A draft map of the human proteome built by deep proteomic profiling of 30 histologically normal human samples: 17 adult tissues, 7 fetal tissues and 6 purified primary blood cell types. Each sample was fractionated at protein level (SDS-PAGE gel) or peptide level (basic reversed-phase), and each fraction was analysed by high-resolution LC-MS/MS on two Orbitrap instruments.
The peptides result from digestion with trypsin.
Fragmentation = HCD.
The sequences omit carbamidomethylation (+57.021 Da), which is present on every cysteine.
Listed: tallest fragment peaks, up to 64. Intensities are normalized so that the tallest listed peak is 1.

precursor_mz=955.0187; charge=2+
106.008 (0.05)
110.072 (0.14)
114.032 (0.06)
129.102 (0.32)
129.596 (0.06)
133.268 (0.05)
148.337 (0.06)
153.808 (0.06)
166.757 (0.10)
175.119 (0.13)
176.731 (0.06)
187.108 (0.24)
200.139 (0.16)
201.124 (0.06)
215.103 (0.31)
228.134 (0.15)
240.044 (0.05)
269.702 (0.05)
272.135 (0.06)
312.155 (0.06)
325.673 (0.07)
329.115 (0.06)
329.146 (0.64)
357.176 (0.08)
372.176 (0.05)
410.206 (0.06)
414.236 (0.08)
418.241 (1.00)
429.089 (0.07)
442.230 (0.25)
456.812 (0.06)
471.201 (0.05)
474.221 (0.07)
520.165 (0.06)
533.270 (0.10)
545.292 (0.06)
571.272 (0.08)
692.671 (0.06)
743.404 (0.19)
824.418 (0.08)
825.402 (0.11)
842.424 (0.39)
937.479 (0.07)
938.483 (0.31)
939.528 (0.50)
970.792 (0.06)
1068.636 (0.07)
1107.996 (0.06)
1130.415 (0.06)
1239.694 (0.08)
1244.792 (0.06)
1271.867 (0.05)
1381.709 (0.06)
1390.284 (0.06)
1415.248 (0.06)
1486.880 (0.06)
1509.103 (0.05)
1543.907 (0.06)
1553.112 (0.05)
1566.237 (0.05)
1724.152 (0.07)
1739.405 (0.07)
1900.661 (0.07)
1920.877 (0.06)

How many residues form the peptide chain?
A total of 18 residues.

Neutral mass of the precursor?
By the relation M = (m/z − 1.00728) × 2, M is 1908.023 Da.

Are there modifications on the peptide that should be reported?
Yes, the following: deamidation on N14.

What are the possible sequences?
DVNLEVTAKPVPLN[+0.9840]SGVR
Confidence: confident
Alternative assignments: nothing close

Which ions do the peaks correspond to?
m/z 175.119: y1
m/z 187.108: a2
m/z 200.139: int. AK
m/z 201.124: int. VT
m/z 215.103: b2
m/z 228.134: int. NL
m/z 329.146: b3
m/z 357.176: int. NLE
m/z 414.236: a4
m/z 418.241: y4
m/z 442.230: b4
m/z 533.270: y5
m/z 571.272: b5
m/z 743.404: y7
m/z 824.418: b8-H2O
m/z 825.402: b8-NH3
m/z 842.424: b8
m/z 939.528: y9

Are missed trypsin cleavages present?
It has none.

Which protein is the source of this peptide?
N-myc-interactor (NMI, Q13287), residues 130 to 147.

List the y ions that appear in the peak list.
y1, y4, y5, y7 and y9.